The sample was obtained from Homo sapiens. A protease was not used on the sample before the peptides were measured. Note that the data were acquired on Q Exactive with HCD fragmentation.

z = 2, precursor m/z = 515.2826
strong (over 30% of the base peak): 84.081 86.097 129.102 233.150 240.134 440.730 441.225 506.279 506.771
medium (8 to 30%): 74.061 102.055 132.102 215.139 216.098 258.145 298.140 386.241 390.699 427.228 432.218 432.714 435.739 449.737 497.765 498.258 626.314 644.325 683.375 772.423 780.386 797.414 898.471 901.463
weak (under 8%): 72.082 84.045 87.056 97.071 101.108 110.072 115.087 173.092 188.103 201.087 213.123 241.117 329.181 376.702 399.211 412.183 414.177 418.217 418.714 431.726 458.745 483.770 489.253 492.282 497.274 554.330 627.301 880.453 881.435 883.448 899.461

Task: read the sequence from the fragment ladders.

Precursor record: m/z 515.2826 | charge 2+ | neutral mass 1028.551 Da.

y series, C-terminal residue first, counted from water plus a proton (19.018):
y1 132.102: +113.084 = L/I
y2 233.150: +101.048 = T
y? 644.325: +411.175 = a gap of unknown composition
y? 772.423: +128.098 = K
y? 901.463: +129.040 = E
Gap between the last y ion and the whole peptide (MH+): 128.09 = K

b ions, from the N-terminus, starting at a proton (1.007):
b2 258.145: +257.138 = a mass that would fit E + K, or R + T
b3 386.241: +128.096 = K
b5 554.330: +168.089 = a mass that would fit A + P
b6 683.375: +129.045 = E
b7 797.414: +114.039 = N
b8 898.471: +101.057 = T
MH+ less water exceeds the last b ion by 113.08, corresponding to L/I

Sequence with mass gaps: KEK(168.089 Da)ENTL. L = Leu or Ile.

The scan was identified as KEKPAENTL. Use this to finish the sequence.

PA weighs 168.090, for the gap of 168.089.
The peptide's calculated mass is 1028.550 Da.

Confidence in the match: 0.99
Interpreted peaks: 132.102 y(1) | 233.150 y(2) | 644.325 y(6) | 772.423 y(7) | 901.463 y(8) | 258.145 b(2) | 386.241 b(3) | 554.330 b(5) | 683.375 b(6) | 797.414 b(7) | 399.211 b(7)²⁺ | 898.471 b(8) | 449.737 b(8)²⁺ | 215.139 y(2)-H2O | 329.181 y(3)-H2O | 626.314 y(6)-H2O | 627.301 y(6)-NH3 | 883.448 y(8)-H2O | 240.134 b(2)-H2O | 241.117 b(2)-NH3 | 780.386 b(7)-NH3 | 390.699 b(7)-NH3²⁺ | 880.453 b(8)-H2O | 881.435 b(8)-NH3 | 440.730 b(8)-H2O²⁺ | 441.225 b(8)-NH3²⁺ | 101.108 a(1) | 506.279 prec-H2O²⁺ | 506.771 prec-NH3²⁺ | 173.092 internal-AE-CO | 188.103 internal-NT-CO | 201.087 internal-AE | 216.098 internal-NT | 298.140 internal-PAE | 412.183 internal-PAEN | 74.061 T immonium | 84.045 E-H2O immonium | 84.081 K-NH3 immonium | 86.097 L/I immonium | 87.056 N immonium | 102.055 E immonium